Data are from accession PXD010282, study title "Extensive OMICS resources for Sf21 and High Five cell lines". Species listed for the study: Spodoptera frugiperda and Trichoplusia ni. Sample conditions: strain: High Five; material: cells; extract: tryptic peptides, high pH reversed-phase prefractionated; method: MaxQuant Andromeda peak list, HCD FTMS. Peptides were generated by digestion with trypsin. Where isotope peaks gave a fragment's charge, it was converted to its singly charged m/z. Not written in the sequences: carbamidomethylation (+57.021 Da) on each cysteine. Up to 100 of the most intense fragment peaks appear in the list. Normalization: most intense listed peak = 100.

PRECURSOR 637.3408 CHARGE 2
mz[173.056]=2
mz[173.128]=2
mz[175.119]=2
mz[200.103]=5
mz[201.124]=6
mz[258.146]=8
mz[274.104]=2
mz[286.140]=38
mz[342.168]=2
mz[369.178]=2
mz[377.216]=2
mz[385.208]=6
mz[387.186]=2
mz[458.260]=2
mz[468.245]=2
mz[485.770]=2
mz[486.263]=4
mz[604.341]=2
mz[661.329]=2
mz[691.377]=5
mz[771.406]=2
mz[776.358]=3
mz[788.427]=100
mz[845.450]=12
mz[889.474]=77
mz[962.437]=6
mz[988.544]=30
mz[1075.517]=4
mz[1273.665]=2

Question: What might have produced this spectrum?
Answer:
- DGLVTPSQVTTR (0.99)

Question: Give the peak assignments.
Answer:
mz,ion
173.056,b(2)
173.128,VT-CO internal
175.119,y(1)
201.124,VT internal
258.146,a(3)
286.140,b(3)
377.216,y(3)
385.208,b(4)
468.245,b(5)-H2O
485.770,y(9)-H2O^2
604.341,y(5)
691.377,y(6)
771.406,y(7)-NH3
788.427,y(7)
889.474,y(8)
988.544,y(9)

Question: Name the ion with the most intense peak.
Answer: The peak at m/z 788.427 comes from y(7), that is, the last 7 residues (PSQVTTR), charge 1+.

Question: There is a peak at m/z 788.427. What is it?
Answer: It is y(7) at m/z 788.427: the last 7 residues (PSQVTTR), charge 1+.

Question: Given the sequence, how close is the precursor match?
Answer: m/z calculated: 637.3410. Resulting error: -0.3 ppm.